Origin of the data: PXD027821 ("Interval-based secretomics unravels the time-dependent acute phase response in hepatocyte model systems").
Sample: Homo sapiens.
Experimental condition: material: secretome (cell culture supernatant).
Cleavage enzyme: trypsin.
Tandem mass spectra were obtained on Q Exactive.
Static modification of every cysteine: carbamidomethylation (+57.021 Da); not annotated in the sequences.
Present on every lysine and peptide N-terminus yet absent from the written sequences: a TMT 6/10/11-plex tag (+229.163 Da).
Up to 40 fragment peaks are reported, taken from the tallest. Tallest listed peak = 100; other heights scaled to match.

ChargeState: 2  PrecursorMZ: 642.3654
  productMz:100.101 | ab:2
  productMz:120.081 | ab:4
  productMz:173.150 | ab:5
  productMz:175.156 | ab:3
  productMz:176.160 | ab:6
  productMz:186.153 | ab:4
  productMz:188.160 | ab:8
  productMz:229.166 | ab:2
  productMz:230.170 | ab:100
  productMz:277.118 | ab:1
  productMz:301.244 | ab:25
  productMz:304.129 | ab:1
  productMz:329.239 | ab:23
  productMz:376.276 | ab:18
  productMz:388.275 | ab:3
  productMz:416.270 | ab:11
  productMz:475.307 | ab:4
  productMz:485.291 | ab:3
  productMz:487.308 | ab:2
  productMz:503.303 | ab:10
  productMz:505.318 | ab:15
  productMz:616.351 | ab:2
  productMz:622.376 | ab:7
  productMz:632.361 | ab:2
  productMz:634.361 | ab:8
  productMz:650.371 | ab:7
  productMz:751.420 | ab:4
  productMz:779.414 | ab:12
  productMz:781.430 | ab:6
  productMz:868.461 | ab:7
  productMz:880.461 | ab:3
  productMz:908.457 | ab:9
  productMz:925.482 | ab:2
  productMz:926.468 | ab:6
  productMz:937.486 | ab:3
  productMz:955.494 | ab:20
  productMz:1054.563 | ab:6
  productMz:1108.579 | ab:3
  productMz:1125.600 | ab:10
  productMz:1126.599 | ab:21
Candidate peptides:
#1 VSSFEEK (confidence 0.99)
Monoisotopic mass: 1282.7175 Da
Precursor error: -0.9 ppm
Explained intensity: 79%
Cleavages seen: 6 of 6
Measured neutral mass: 1282.716 Da
Stretches of unproven order: none
Peak labels:
- 230.170: tag ion
- 301.244: a1
- 329.239: b1
- 955.494: y6
- 376.276: y1
- 505.318: y2
- 779.414: b5
- 416.270: b2
- 503.303: b3
- 908.457: b6
- 634.361: y3
- 650.371: b4
- 868.461: y5
- 622.376: a4
- 781.430: y4
- 475.307: a3
- 751.420: a5
- 120.081: imm F
- 880.461: a6
- 388.275: a2
- 937.486: y6-H2O
- 485.291: b3-H2O
- 632.361: b4-H2O
- 616.351: y3-H2O
- 487.308: y2-H2O
- 277.118: int FE